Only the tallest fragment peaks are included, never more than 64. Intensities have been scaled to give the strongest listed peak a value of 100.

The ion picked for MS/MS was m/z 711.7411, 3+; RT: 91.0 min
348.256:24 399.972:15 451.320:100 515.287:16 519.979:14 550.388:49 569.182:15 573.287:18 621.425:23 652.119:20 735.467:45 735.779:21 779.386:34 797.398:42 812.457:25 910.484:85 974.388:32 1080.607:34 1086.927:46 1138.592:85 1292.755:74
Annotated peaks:
y1+	451.320
b7+	1138.592
b5+	910.484
y2+	550.388
y4+	735.467
b4+	797.398
b4-H2O+	779.386
y3+	621.425
Match: [TMTpro]-EDFTLLDFINAVK[TMTpro] [confident]
Chemical formula: C87[13C]14H159N17[15N]4O28 | Observed mass: 2132.201 Da

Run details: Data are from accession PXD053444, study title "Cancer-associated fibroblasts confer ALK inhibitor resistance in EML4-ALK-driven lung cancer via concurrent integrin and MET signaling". Sample: Homo sapiens. Conditions of this sample: run type: fraction series; extract: whole proteome (no phospho-enrichment); tmt channels: vehicle (DMSO) or ALK inhibitor (AL1), monoculture or coculture with fibroblasts, 4 replicates each; fraction: 23. Peptides were generated by digestion with trypsin. Data acquired on Q Exactive.